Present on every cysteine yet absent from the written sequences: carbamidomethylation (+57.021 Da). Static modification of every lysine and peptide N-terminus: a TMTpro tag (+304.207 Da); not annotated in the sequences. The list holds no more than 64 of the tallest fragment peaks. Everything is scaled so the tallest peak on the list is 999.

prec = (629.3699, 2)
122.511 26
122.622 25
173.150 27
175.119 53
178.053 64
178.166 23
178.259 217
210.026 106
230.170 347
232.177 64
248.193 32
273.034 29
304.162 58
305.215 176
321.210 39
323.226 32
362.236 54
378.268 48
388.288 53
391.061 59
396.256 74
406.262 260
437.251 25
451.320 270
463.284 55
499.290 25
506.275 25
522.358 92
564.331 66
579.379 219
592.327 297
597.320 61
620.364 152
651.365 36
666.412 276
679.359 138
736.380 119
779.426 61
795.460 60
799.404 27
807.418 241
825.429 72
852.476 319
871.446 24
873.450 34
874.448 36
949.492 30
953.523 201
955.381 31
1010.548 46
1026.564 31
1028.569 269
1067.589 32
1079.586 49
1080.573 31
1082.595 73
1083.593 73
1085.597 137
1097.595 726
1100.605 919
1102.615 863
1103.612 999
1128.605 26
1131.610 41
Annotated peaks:
y6	852.476
b3	592.327
y4	666.412
y1	451.320
b1	406.262
b6	807.418
y3	579.379
whole tag	305.215
precursor-18^2	620.364
b4	679.359
b5	736.380
y2	522.358
a3	564.331
a6	779.426
y5	795.460
b2	463.284
a1	378.268
a4	651.365
Best candidate: TGESGAK (prob. 99%)
Modified residues: only the fixed ones
Molecular formula: C41[13C]14H94N10[15N]4O18
Calculated monoisotopic mass: 1256.7222 Da
Error: +2.5 ppm
Explained intensity: 31%
From protein: Isobutyryl-CoA dehydrogenase, mitochondrial (Acad8, D3YTT4)
Location: 205-211
Residues the ladder does not order: none

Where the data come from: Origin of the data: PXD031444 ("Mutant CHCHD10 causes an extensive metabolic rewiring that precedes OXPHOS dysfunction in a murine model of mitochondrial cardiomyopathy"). The sample was prepared from Mus musculus. Experimental condition: material: heart. Digestion enzyme: trypsin. Spectra from Orbitrap Fusion Lumos, fragmentation method HCD.